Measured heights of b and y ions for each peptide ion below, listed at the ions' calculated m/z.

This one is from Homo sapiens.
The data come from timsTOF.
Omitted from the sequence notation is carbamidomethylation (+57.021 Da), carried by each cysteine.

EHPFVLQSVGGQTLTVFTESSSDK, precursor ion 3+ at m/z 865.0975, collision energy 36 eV
267.109 57 b2
362.195 100 b6^2
436.204 54 y4
519.274 61 b9^2
523.236 44 y5
550.759 49 y10^2
576.296 59 b11^2
610.298 29 b5
640.325 53 b12^2
652.278 33 y6
690.849 78 b13^2
723.382 45 b6
747.391 72 b14^2
753.326 38 y7
797.915 43 b15^2
851.441 39 b7
900.395 46 y8
938.473 41 b8
971.507 6 b18^2
999.463 33 y9
1037.542 70 b9
1079.544 32 b20^2
1094.563 47 b10
1100.511 21 y10
1151.584 30 b11
1164.092 41 y22^2
1213.595 34 y11
1314.642 14 y12

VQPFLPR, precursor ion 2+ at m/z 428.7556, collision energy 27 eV
228.134 15 b2
272.172 15 y2
385.256 23 y3
532.324 51 y4
629.377 100 y5
757.436 32 y6

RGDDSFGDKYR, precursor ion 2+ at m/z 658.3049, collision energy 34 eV
329.157 71 b3
444.184 64 b4
466.277 100 y3
531.216 39 b5
735.306 60 b7
850.333 27 b8
872.426 50 y7
978.428 36 b9
987.453 51 y8

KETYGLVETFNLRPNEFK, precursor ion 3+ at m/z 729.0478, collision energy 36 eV
258.145 39 b2
294.181 12 y2
359.193 50 b3
511.264 60 b9^2
579.277 23 b5
633.336 51 y10^2
634.320 40 y5
692.361 39 b6
697.857 43 y11^2
698.361 94 b12^2
747.391 49 y12^2
790.421 17 y6
791.430 32 b7
803.933 25 y13^2
832.444 100 y14^2
903.505 39 y7
913.975 55 y15^2
920.472 34 b8
946.481 38 b16^2
964.499 54 y16^2
1017.548 34 y8
1020.015 35 b17^2
1021.520 22 b9
1029.021 21 y17^2
1164.616 13 y9
1265.664 28 y10
1394.706 13 y11

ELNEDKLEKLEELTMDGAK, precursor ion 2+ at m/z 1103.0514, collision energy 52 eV
486.219 78 b4
521.239 33 y5
601.246 40 b5
842.425 100 b7
864.413 64 y8
993.456 77 y9

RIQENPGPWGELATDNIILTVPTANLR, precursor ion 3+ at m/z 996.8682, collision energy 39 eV
402.246 83 y3
549.338 8 y10^2
632.807 54 b11^2
641.337 34 b5
671.383 100 y6
738.389 40 b6
770.452 31 y7
775.392 55 b14^2
795.411 56 b7
832.905 45 b15^2
871.500 67 y8
889.926 33 b16^2
946.469 100 b17^2
984.584 48 y9
1003.010 21 b18^2
1059.553 32 b19^2
1078.543 37 b9
1097.668 66 y10
1110.076 38 b20^2
1159.611 61 b21^2
1439.822 37 y13

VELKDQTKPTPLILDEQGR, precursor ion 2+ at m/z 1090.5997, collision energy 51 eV
342.202 32 b3
489.242 12 y4
585.324 72 b5
942.525 42 b8
1141.621 14 y10
1238.674 100 y11

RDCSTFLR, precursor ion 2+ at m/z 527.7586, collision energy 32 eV
272.135 55 b2
519.198 100 b4
536.319 35 y4
620.246 50 b5
623.351 81 y5
767.314 81 b6
783.382 42 y6
880.398 24 b7
898.409 20 y7

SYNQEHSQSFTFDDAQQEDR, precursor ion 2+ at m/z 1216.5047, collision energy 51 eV
419.188 38 y3
675.306 84 y5
746.343 66 y6
759.306 100 b6
861.370 66 y7
1061.428 14 b9
1208.497 93 b10
1224.513 77 y10
1586.672 12 y13
1673.704 28 y14